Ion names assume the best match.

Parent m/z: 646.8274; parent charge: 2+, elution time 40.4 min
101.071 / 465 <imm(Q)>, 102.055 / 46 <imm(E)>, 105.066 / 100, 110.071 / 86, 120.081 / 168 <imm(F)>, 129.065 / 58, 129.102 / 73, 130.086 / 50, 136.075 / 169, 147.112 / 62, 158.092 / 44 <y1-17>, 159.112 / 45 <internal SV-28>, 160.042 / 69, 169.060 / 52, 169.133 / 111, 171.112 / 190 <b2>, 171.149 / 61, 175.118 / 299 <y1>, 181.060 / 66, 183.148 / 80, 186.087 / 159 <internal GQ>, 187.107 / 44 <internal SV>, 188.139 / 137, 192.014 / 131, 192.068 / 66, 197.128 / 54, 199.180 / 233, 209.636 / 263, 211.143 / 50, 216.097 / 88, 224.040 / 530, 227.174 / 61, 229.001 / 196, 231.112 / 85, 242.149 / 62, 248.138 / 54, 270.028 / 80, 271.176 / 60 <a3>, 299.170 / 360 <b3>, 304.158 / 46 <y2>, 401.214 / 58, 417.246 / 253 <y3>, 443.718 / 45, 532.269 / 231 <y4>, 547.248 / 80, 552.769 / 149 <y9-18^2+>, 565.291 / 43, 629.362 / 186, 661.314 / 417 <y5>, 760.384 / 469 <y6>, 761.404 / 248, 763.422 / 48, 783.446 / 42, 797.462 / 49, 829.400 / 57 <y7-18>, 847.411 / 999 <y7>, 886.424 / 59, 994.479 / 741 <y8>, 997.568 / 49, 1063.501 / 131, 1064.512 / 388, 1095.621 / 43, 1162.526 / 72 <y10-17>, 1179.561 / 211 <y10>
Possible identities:
1. LGQFSVEDIER (99%)
Chemical formula: C56H89N15O20
Precursor mass error: -0.5 ppm
Explained intensity: 55%
Bonds covered: 10 of 10
Observed mass: 1291.640 Da

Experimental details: Digestion of the proteins employed trypsin. These spectra were measured on Q Exactive HF.